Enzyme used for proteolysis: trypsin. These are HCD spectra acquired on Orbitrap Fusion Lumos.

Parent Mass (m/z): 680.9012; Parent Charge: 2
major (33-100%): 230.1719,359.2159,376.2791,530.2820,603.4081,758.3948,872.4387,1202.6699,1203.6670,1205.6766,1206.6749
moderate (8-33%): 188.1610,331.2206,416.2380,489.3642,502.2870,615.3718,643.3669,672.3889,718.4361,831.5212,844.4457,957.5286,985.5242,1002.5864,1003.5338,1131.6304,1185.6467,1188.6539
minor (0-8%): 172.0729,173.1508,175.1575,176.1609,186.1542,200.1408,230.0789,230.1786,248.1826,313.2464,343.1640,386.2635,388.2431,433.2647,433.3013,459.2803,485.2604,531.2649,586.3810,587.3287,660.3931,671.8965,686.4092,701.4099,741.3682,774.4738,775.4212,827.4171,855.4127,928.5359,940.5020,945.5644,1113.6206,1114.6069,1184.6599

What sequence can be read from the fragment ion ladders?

The 2+ precursor at m/z 680.9012 corresponds to a neutral mass of 1359.788 Da.

y-ion ladder, read starting at the C-terminus, from H2O plus a proton (19.018):
y1 376.2791: +357.2613 = K(+229.16)
y2 489.3642: +113.0851 = L/I
y3 603.4081: +114.0439 = N
y4 718.4361: +115.0280 = D
y5 831.5212: +113.0851 = L/I
y6 945.5644: +114.0432 = N
y7 1002.5864: +57.0220 = G
From: last y ion; to: whole peptide (MH+); difference: 358.21 = E with the terminal +229.16

b ions, from the N-terminus, starting at a proton (1.007):
b1 359.2159: +358.2086 = E with the terminal +229.16
b2 416.2380: +57.0221 = G
b3 530.2820: +114.0440 = N
b4 643.3669: +113.0849 = L/I
b5 758.3948: +115.0279 = D
b6 872.4387: +114.0439 = N
b7 985.5242: +113.0855 = L/I
How far from the last b ion to MH+ minus water? 357.26 = K(+229.16)

The match is the peptide (+229.16)-EGNLDNIK(+229.16). Its calculated mass is 1359.776 Da. Note that the steps do not separate L from I.

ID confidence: 0.99
Peak annotations: {"internal-GN": 172.0729, "internal-DN": 230.0789, "whole tag": 230.1719, "a1": 331.2206, "internal-NLD": 343.1640, "b1": 359.2159, "y1": 376.2791, "a2": 388.2431, "b2": 416.2380, "y2": 489.3642, "a3": 502.2870, "b3": 530.2820, "y3-NH3": 586.3810, "y3": 603.4081, "a4": 615.3718, "b4": 643.3669, "prec-H2O++": 671.8965, "prec-NH3++": 672.3889, "y4-NH3": 701.4099, "y4": 718.4361, "b5-NH3": 741.3682, "b5": 758.3948, "y5": 831.5212, "a6": 844.4457, "b6-NH3": 855.4127, "b6": 872.4387, "y6-NH3": 928.5359, "y6": 945.5644, "a7": 957.5286, "b7": 985.5242, "y7": 1002.5864}